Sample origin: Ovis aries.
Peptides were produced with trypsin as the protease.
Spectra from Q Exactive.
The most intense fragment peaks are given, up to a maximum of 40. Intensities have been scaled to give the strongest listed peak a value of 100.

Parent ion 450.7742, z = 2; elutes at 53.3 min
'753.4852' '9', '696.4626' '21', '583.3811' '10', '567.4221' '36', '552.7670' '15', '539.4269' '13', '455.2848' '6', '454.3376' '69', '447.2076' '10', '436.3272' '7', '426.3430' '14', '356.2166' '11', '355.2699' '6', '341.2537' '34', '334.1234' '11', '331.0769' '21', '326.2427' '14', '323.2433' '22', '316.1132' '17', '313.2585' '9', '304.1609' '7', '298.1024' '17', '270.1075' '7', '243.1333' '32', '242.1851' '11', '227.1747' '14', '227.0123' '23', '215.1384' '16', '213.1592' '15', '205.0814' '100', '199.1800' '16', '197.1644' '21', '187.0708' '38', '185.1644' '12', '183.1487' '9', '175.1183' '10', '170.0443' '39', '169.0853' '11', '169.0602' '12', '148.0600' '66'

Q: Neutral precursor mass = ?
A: It comes to 899.534 Da, via (m/z − 1.00728) × 2.

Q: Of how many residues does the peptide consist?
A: A total of 8 residues.

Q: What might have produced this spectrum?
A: KLVILEGE
Reliability: 0.99

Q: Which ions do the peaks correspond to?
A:
mz,ion
205.0814,y2
454.3376,b4
148.0600,y1
187.0708,y2-H2O
567.4221,b5
341.2537,b3
243.1333,int. LE
323.2433,b3-H2O
696.4626,b6
316.1132,y3-H2O
199.1800,int. IL-CO
215.1384,int. LE-CO
213.1592,int. LV
426.3430,a4
227.1747,int. IL
326.2427,int. LVI
539.4269,a5
185.1644,int. LV-CO
334.1234,y3
356.2166,int. ILE
242.1851,b2
447.2076,y4
753.4852,b7
313.2585,a3
436.3272,b4-H2O
455.2848,int. VILE

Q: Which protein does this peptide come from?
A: Tropomyosin 2 (TPM2, A0AC11B094), residues 168 to 175 (shared; other genes: 3).

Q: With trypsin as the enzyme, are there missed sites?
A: The sequence shows 1: after K1.

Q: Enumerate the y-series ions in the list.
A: y1, y2, y3 and y4.

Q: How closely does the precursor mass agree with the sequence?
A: Error +1.2 ppm vs. calculated m/z 450.7737.